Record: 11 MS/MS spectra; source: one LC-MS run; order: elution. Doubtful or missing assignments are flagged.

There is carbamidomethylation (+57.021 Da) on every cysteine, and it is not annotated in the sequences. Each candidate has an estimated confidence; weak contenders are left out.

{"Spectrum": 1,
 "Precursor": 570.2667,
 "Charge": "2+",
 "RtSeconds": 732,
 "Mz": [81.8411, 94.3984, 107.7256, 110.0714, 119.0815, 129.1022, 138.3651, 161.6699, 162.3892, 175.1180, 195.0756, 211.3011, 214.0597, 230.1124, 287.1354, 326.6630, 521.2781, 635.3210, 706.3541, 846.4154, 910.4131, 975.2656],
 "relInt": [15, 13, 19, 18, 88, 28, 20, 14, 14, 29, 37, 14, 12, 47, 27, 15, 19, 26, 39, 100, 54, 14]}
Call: TQGM[+15.9949]ANAFQR - 99%
Cleavages seen: 6 of 9; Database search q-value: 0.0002
Annotated peaks: 175.12 (y1+), 230.11 (b2+), 287.14 (b3+), 521.28 (y4+), 635.32 (y5+), 706.35 (y6+), 846.42 (y8-CH4SO+), 910.41 (y8+)

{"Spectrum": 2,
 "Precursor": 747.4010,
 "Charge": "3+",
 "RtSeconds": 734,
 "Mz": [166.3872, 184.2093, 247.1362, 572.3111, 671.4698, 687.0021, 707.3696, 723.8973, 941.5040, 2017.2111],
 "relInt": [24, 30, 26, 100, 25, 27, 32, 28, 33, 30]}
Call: KTEPAATKPLASEDTKPSVGGR - 60%; else other - 40%
Annotated peaks: 572.31 (y6+), 707.37 (y14++), 941.50 (y19++)

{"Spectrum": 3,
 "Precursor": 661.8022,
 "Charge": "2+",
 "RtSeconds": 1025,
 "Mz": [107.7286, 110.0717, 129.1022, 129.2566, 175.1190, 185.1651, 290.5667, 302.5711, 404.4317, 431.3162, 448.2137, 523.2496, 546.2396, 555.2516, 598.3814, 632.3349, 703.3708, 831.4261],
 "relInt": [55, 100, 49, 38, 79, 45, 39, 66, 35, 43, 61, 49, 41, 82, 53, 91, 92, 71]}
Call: EGGTM[+15.9949]GAAALGTDR - 90%
Cleavages seen: 5 of 13; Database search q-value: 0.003
Annotated peaks: 175.12 (y1+), 448.21 (y4+), 632.33 (y6+), 703.37 (y7+), 831.43 (y9+)

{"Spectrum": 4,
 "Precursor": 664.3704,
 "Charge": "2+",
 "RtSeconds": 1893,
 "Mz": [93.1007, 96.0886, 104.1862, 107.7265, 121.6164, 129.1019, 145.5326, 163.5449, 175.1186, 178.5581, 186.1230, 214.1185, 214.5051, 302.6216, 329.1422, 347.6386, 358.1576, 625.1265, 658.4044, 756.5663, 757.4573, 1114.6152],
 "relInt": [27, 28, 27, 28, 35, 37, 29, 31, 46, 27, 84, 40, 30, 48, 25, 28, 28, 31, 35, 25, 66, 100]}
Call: NVDEIVINAGKR - 90%
Cleavages seen: 5 of 11; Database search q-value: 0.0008
Annotated peaks: 175.12 (y1+), 186.12 (a2+), 214.12 (b2+), 329.14 (b3+), 358.16 (DEI internal), 658.40 (y6+), 757.46 (y7+), 1114.62 (y10+)

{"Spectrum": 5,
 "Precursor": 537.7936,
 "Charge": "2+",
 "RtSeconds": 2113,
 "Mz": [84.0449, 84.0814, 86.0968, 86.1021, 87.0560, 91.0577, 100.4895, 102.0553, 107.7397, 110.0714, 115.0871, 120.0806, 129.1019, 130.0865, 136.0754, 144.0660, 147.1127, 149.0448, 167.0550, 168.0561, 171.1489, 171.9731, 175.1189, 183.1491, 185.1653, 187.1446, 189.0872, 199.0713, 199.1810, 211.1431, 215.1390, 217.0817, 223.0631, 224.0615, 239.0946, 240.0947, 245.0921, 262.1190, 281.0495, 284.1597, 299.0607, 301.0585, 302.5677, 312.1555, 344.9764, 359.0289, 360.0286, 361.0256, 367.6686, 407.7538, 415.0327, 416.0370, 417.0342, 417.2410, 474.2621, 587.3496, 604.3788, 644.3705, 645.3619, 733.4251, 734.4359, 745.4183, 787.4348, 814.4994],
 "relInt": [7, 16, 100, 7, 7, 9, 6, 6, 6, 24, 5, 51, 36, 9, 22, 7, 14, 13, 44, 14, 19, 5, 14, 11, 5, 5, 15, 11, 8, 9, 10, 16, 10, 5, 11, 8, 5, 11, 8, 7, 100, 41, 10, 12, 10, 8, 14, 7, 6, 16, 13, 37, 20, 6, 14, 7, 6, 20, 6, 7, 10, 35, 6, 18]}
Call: DTITGLGGNVK - 99%
Cleavages seen: 7 of 10; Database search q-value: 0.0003
Annotated peaks: 84.08 (imm. K-NH3), 86.10 (imm. L/I), 87.06 (imm. N), 129.10 (y1-H2O+), 130.09 (y1-NH3+), 147.11 (y1+), 189.09 (a2+), 199.07 (b2-H2O+), 217.08 (b2+), 312.16 (b3-H2O+), 417.24 (y4+), 474.26 (y5+), 587.35 (y6+), 644.37 (y7+), 745.42 (y8+)

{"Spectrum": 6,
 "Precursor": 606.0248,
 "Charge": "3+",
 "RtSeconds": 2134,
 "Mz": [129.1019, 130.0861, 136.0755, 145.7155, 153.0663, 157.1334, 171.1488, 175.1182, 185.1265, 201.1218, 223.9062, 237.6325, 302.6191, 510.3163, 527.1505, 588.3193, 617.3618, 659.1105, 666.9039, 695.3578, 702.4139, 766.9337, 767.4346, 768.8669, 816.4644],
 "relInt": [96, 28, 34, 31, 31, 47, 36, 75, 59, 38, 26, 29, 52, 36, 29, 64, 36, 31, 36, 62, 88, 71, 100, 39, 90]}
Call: AIVEAVVDRIPNHVKR - 90%
Cleavages seen: 7 of 15; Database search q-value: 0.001
Annotated peaks: 157.13 (a2+), 175.12 (y1+), 185.13 (b2+), 510.32 (y8++), 617.36 (y10++), 666.90 (y11++), 702.41 (y12++), 766.93 (y13++), 767.43 (y13++ iso1), 816.46 (y14++)

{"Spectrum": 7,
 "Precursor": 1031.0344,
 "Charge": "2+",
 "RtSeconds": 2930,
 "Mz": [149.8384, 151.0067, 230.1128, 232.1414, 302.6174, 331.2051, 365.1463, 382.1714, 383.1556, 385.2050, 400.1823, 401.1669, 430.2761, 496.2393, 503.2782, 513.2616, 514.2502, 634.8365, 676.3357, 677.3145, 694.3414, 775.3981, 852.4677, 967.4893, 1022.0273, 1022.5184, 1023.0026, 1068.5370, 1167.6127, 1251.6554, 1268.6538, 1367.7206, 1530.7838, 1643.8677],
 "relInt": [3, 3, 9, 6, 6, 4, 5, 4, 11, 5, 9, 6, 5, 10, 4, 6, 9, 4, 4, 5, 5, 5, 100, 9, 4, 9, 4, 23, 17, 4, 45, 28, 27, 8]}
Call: QTSTLYVTVTDPSHTVVGR - 99%
Cleavages seen: 12 of 18; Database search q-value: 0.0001
Annotated peaks: 230.11 (b2+), 232.14 (y2+), 331.21 (y3+), 400.18 (b4-H2O+), 401.17 (b4-NH3+), 430.28 (y4+), 513.26 (b5-H2O+), 514.25 (b5-NH3+), 634.84 (y12++), 676.34 (b6-H2O+), 677.31 (b6-NH3+), 694.34 (b6+), 775.40 (b7-H2O+), 852.47 (y8+), 967.49 (y9+), 1022.03 (precursor-H2O++), 1022.52 (precursor-NH3++), 1068.54 (y10+), 1167.61 (y11+), 1268.65 (y12+), 1367.72 (y13+), 1530.78 (y14+), 1643.87 (y15+)

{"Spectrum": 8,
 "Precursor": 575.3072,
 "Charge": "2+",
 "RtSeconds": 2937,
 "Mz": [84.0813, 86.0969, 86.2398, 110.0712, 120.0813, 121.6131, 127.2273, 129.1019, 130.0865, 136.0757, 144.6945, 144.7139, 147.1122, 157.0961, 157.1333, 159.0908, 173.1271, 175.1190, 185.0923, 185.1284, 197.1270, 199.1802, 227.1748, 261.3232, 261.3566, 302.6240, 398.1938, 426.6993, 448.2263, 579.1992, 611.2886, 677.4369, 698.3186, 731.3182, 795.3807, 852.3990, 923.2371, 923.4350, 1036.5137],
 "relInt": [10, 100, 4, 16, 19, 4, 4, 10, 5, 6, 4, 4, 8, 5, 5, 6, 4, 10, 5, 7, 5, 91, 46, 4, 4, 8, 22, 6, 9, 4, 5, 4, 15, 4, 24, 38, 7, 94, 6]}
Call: LLAGPSYSWR - 99%
Cleavages seen: 8 of 9; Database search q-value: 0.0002
Annotated peaks: 86.10 (imm. L/I), 136.08 (imm. Y), 157.10 (PS-CO internal), 157.13 (LA-CO internal), 159.09 (imm. W), 175.12 (y1+), 185.09 (PS internal), 185.13 (LA internal), 199.18 (a2+), 227.17 (b2+), 398.19 (y6++), 426.70 (y7++), 448.23 (y3+), 611.29 (y4+), 698.32 (y5+), 795.38 (y6+), 852.40 (y7+), 923.44 (y8+), 1036.51 (y9+)

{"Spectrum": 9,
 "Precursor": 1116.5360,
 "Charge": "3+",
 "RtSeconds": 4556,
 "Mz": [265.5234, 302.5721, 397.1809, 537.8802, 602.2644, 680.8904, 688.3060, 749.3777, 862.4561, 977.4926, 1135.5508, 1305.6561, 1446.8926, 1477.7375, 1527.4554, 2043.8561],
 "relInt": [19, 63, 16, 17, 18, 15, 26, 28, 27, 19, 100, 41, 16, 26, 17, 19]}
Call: NPANYQPVVDEINSSGGQATGISADLSDTTGIR - 90%
Cleavages seen: 8 of 32; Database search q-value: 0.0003
Annotated peaks: 397.18 (b4+), 688.31 (b6+), 749.38 (y7+), 862.46 (y8+), 977.49 (y9+), 1135.55 (y11+), 1305.66 (y13+), 1477.74 (y15+)

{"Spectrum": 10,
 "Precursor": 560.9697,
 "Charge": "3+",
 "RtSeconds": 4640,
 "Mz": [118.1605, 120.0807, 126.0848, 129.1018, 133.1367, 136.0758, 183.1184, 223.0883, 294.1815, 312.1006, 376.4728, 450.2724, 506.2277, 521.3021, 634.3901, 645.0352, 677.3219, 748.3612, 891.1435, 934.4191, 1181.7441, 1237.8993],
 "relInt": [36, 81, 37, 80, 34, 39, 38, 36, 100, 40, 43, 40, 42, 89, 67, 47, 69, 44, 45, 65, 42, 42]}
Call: GGFKDTAAADLLAGVFK - 90%
Cleavages seen: 7 of 16; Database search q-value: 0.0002
Annotated peaks: 120.08 (imm. F), 129.10 (y1-H2O+), 294.18 (y2+), 450.27 (y4+), 521.30 (y5+), 634.39 (y6+), 677.32 (b7+), 748.36 (b8+), 934.42 (b10+)

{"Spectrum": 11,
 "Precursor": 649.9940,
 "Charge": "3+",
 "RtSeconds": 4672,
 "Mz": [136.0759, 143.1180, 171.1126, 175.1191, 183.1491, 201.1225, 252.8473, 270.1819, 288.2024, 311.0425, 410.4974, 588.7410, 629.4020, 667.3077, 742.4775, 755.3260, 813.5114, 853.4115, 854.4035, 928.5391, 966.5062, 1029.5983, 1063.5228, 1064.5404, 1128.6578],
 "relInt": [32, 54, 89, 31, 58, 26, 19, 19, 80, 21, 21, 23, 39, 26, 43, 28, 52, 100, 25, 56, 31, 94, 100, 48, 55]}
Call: TNSPGDSLIPISVSFEER - 90%
Cleavages seen: 5 of 17; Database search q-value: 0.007
Annotated peaks: 175.12 (y1+), 667.31 (y5+), 755.33 (b8-NH3+), 853.41 (y7+), 966.51 (y8+), 1063.52 (y9+)

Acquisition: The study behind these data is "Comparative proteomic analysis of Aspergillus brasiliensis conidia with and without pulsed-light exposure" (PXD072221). In terms of species, the sample is from Aspergillus brasiliensis CBS 101740. Sample conditions: strain: CBS 101740; material: conidia; treatment: pulsed light; dose: 1.24 J/cm2. Cleavage enzyme: trypsin. The spectra were recorded on Q Exactive HF.